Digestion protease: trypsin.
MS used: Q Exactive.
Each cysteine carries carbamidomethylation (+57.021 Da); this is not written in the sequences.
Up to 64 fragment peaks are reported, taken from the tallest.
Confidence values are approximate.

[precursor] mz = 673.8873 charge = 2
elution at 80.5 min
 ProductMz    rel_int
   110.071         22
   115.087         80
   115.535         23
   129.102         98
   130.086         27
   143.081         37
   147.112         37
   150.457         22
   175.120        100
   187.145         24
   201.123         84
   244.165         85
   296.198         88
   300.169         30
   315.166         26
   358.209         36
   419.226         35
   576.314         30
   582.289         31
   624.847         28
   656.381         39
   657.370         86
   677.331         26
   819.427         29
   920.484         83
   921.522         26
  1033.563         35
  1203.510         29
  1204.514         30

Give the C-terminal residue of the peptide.
Lysine (K)

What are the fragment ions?
147.112 [y1 +K], 244.165 [y2 +P], 576.314 [y5 +FGQ], 920.484 [y8 +TDK], 1033.563 [y9 +L], 201.123 [b2 +VT], 129.102 [y1-H2O], 130.086 [y1-NH3], 296.198 [b3-H2O]

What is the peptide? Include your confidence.
VTILTDKFGQPK
Probability correct: 0.99

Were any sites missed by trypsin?
The missed-cleavage count is 1, with no cut after K7.

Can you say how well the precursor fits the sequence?
Calculation gives m/z 673.8876, hence an error of -0.4 ppm.